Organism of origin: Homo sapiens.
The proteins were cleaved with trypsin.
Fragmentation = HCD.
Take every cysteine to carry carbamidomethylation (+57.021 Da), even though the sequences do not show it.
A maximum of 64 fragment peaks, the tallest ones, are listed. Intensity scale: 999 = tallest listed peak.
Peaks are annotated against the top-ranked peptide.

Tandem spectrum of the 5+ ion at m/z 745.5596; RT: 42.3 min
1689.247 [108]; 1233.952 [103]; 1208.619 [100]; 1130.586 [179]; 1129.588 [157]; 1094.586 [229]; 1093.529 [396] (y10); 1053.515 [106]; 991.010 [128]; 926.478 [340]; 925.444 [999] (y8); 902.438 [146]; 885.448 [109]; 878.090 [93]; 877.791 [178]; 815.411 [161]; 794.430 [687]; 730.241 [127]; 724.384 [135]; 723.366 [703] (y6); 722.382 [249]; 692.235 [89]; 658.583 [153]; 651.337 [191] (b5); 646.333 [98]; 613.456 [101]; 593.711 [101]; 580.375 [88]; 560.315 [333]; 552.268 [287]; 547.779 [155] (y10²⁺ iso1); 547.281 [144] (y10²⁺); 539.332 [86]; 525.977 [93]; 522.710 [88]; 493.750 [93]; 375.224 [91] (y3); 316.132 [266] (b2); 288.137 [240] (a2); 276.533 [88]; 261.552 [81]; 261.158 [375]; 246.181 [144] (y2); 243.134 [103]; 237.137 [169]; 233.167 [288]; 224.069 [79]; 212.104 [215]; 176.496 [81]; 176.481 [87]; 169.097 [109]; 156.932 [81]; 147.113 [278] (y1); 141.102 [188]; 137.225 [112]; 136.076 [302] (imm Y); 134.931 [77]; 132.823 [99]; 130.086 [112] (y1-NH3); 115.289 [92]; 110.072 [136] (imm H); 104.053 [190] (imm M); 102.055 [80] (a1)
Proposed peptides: {"EWVHVAPLPDTYRGPYREDHPNPAMAYANEVK selected as M+1": "50%", "EWVHVAPLPDTYRGPYREDHPN[Deamidated]PAMAYANEVK": "40%"}
A deamidated peptide is hard to tell from a heavier isotope of the unmodified one.
Precursor neutral mass: 3722.762 Da (M+1 peak)